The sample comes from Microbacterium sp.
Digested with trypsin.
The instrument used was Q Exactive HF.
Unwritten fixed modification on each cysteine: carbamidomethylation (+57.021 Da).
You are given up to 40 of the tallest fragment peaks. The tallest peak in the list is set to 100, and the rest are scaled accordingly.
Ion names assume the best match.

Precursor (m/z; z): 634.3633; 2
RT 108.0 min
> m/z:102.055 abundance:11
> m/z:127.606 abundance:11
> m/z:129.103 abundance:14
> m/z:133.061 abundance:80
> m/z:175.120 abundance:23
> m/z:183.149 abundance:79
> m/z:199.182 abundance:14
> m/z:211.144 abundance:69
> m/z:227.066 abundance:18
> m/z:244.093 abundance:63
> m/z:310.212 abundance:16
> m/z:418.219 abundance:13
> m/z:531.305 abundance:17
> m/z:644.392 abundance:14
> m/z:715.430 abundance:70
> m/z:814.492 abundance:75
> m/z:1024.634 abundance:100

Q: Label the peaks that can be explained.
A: 175.12 y1+ | 183.15 internal PL-CO | 211.14 internal PL | 227.07 b2-NH3+ | 244.09 b2+ | 310.21 internal PLV | 418.22 y3+ | 531.31 y4+ | 644.39 y5+ | 715.43 y6+ | 814.49 y7+ | 1024.63 y9+

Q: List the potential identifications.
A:
- DQPLVAILWGR | confident